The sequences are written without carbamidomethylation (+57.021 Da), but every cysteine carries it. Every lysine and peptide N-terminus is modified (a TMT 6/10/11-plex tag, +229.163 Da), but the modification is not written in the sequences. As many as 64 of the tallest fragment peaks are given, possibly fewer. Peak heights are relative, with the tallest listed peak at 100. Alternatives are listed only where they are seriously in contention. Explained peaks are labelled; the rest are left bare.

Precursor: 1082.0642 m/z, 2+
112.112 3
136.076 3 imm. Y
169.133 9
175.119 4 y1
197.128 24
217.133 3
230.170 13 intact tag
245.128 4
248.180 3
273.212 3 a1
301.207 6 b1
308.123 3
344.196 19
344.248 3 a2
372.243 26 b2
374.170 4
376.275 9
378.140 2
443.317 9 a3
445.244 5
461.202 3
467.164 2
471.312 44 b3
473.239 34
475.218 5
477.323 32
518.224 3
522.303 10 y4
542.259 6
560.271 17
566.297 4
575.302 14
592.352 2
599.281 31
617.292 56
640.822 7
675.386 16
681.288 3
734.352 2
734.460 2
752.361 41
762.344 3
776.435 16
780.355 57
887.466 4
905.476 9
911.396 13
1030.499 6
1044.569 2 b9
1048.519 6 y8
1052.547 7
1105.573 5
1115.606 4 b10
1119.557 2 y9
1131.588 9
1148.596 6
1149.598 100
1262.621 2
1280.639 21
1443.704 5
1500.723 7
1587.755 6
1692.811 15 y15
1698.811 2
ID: AAVPGGAQYAPWQDAYLR, highly likely, 90%
Mods: only the fixed ones | Monoisotopic mass: 2162.1112 Da | Precursor error: +1.2 ppm | Taxon: Oceanidesulfovibrio marinus

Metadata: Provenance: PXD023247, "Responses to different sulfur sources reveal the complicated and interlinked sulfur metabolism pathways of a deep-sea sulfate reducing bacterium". Sample source (organism): Oceanidesulfovibrio marinus. Recorded for this sample: run type: fraction series; strain: CS1; material: cells. The protease used was trypsin. The peptide ions were fragmented by HCD; the mass spectrometer was Q Exactive Plus.